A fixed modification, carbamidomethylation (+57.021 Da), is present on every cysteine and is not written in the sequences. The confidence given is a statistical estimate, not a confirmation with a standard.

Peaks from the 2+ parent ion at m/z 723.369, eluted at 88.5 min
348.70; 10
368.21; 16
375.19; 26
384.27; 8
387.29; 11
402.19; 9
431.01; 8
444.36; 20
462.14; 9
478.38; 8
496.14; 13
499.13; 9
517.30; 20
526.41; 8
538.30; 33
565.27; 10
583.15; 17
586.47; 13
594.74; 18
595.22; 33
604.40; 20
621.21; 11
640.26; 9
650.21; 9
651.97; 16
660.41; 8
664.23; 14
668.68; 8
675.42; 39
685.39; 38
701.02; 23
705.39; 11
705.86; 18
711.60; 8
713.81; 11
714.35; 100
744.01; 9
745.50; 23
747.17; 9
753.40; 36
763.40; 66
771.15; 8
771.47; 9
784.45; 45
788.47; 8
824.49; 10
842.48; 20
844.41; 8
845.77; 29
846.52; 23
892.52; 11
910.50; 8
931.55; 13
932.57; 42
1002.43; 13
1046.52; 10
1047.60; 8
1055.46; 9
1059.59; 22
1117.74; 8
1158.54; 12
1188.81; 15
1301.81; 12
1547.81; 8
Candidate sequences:
1) SGIGAGASGIACGVIR (0.99)
Monoisotopic mass: 1444.7456 Da
Matched intensity: 39%
Bond coverage: 9 of 15
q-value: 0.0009
Residues whose order the peaks leave open: S1-G2, G4-A7, S8-G9, I15-R16
Fragment assignments: y3 = 387.29 | y4 = 444.36 | y5 = 604.40 | y6 = 675.42 | y7 = 788.47 | y9 = 932.57 | y13 = 1188.81 | y13(2+) = 595.22 | y14 = 1301.81 | b10 = 771.47 | b11 = 842.48 | b12 = 1002.43 | b13 = 1059.59 | b14 = 1158.54 | b5-H2O = 368.21 | b10-H2O = 753.40 | b11-H2O = 824.49 | precursor-H2O(2+) = 714.35

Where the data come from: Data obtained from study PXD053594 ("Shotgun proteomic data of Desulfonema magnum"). This sample is of Desulfonema magnum str. Montpellier origin. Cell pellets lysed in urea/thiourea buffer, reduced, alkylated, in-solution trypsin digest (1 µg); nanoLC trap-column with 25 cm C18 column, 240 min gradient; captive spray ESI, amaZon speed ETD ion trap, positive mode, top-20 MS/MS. The sample: material: cells; medium: 4-hydroxybenzoate; extract: whole-cell lysate, in-solution tryptic digest (shotgun). The peptides come from proteins digested with trypsin. Measurements were performed with Bruker Daltonics amaZon series as the instrument. Fragment m/z values are accurate only to about 0.5.